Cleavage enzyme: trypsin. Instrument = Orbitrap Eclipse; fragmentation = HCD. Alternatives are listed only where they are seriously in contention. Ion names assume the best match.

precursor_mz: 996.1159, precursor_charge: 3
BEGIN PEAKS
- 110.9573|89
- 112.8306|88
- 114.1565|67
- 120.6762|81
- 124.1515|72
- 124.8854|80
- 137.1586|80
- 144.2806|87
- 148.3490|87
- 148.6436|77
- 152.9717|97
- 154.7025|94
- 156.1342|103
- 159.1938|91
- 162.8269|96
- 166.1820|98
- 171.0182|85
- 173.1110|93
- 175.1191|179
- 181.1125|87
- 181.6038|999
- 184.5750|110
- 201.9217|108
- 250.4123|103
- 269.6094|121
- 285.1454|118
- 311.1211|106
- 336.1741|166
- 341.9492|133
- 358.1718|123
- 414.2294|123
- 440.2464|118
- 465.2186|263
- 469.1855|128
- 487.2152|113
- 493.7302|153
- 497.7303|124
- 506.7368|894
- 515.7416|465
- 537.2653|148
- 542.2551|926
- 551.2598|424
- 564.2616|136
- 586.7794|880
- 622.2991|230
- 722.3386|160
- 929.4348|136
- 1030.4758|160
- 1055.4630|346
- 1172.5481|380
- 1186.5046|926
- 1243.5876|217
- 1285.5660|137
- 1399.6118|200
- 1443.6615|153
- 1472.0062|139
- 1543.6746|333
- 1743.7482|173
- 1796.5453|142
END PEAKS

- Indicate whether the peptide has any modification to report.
  The answer is yes: a TMTpro tag on the N-terminus.

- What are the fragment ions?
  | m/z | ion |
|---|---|
| 175.1191 | y1 |
| 336.1741 | b3²⁺ |
| 358.1718 | int. GSNV |
| 465.2186 | b5²⁺ |
| 506.7368 | b6-H2O²⁺ |
| 515.7416 | b6²⁺ |
| 542.2551 | b7-H2O²⁺ |
| 551.2598 | b7²⁺ |
| 586.7794 | b8²⁺ |
| 622.2991 | b9²⁺ |
| 722.3386 | b11²⁺ |
| 929.4348 | b5 |
| 1030.4758 | b6 |
| 1055.4630 | y9 |
| 1172.5481 | b8 |
| 1186.5046 | y10 |
| 1243.5876 | b9 |
| 1285.5660 | y11 |
| 1399.6118 | y12 |
| 1443.6615 | b11 |
| 1543.6746 | y14 |
| 1743.7482 | y16 |

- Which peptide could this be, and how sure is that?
  (tmtpro)-HDNEETAAAAEGSNVMSTEEATFDR
ID confidence: 99%